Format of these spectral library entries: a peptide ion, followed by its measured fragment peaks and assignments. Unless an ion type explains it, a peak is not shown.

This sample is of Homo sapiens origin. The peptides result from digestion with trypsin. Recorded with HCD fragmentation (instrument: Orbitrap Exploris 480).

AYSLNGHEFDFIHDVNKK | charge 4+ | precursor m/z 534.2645
120.081   0.20 Imm-F
129.102   0.44 y1-H2O
130.086   0.24 y1-NH3
136.076   1.00 Imm-Y
147.113   0.34 y1
207.113   0.90 a2
235.108   0.20 b2
370.707   0.22 y6++
466.205   0.10 internal-HDVN
500.783   0.08 y8++
501.284   0.09 y8++ M+1
567.278   0.11 y14+++
603.347   0.09 y5
633.984   0.79 y16+++
688.339   0.08 y17+++
688.672   0.19 y17+++ M+1
688.816   0.37 b12-H2O++
740.407   0.14 y6
764.881   0.08 y12++
793.393   0.09 y13++
850.409   0.17 y14++
Confidence: 99%

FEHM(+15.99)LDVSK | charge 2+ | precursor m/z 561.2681
120.081   1.00 Imm-F
129.102   0.21 y1-H2O
130.086   0.13 y1-NH3
147.113   0.20 y1
234.144   0.11 y2
249.123   0.82 a2
277.118   0.36 b2
845.419   0.73 y7
974.460   0.16 y8
Confidence: 95%